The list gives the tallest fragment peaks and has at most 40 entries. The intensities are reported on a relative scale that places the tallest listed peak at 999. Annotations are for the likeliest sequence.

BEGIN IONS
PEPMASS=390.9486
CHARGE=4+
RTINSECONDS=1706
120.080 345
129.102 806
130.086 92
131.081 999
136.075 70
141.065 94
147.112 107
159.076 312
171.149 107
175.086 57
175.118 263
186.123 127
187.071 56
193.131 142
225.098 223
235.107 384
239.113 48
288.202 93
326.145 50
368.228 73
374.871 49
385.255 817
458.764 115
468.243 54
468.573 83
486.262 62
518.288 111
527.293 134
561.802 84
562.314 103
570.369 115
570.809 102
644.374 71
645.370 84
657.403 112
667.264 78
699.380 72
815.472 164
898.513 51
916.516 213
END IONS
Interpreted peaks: {"y1 +R": 175.12, "y2 +L": 288.20, "y3 +P": 385.26, "y3++": 193.13, "y5 +GK": 570.37, "y6 +S": 657.40, "y8 +GT": 815.47, "y9 +T": 916.52, "y9++": 458.76, "y10++ +H": 527.29, "y11++ +S": 570.81, "y13+++ +DF": 468.24, "b2 +SA": 159.08, "y3-NH3": 368.23, "y9-H2O": 898.51, "y10-H2O++": 518.29, "y11-H2O++": 561.80, "b2-H2O": 141.07, "a2": 131.08, "GK internal": 186.12, "AD internal": 187.07, "SH internal": 225.10, "FS internal": 235.11, "HT internal": 239.11, "SHT internal": 326.15, "F immonium": 120.08, "y13+++ isotope": 468.57}
Candidate: SADFSHTGTSGKPLR
Assignment confidence: high
Mods: none | Elemental formula: C66H105N21O23 | Calculated mass: 1559.7692 Da | Intensity explained: 75% | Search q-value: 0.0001 | Species: Marchantia polymorpha | Measured neutral mass: 1559.765 Da | Order taken from the database: S1-A2, D3-F4, G8-T9, G11-K12

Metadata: The biological source of the sample is Marchantia polymorpha. For digestion, trypsin was used. Measured on Orbitrap Exploris 480 (HCD).